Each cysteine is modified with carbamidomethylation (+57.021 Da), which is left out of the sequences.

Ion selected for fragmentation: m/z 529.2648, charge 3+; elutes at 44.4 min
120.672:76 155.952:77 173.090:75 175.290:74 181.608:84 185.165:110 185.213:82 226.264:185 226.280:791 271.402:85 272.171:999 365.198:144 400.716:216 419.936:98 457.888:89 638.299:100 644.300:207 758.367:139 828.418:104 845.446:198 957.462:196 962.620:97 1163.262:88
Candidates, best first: {"DRKEDLAEIEDPR": 0.90}
Elemental formula: C65H108N20O26 | Error: -1.1 ppm | Intensity explained: 38% | Bond coverage: 4 of 12 | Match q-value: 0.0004 | Source protein: Uncharacterized protein (CHLRE_12g556250v5, A8IYS5) | Protein positions: 215-227 | Taxon: Chlamydomonas reinhardtii | Measured neutral mass: 1584.773 Da | Order not shown by the fragments: D1-D5, L6-A7, I9-D11, P12-R13
Matched peaks: y2 272.171 | b5 644.300 | y6 758.367 | b7 828.418 | b8 957.462

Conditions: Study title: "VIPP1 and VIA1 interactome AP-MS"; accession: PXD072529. Organisms in this study: Synechocystis sp. PCC 6803 and Chlamydomonas reinhardtii. Digestion: trypsin. The experiment used HCD for fragmentation.